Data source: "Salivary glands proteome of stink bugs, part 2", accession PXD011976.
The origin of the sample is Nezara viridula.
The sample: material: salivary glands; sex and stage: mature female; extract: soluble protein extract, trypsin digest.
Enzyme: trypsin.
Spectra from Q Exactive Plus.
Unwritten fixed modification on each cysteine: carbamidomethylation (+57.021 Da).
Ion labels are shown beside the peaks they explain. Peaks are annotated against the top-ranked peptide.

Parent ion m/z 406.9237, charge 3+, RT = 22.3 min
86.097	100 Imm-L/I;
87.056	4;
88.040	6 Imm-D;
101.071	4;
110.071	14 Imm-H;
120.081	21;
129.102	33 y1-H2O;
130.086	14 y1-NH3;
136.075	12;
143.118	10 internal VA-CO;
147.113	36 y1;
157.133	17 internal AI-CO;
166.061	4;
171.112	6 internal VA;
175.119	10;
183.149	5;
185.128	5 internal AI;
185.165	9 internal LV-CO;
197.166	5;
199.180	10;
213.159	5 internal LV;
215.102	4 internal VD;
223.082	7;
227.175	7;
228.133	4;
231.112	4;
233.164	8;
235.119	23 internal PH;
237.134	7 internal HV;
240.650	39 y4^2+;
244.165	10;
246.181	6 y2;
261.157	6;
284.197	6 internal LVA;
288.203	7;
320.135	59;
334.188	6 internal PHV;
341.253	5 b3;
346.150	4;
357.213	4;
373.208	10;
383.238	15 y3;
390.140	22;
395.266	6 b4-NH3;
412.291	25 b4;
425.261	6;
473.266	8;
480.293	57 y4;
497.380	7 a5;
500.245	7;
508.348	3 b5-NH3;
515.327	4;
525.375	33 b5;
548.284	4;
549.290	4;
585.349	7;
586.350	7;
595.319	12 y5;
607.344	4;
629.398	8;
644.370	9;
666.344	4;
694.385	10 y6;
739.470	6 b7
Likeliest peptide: KLVAIVDPHVK - almost certain, 99%
Modifications: none
Formula: C57H99N15O14
Monoisotopic mass: 1217.7496 Da
Matched intensity: 64%
Cleavages seen: 8 of 10
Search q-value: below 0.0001
Protein: Glucosidase II subunit alpha (NEZAVI_LOCUS6375, A0A9P0H6F1)
Measured neutral mass: 1217.749 Da
Residues whose order the peaks leave open: K1-V3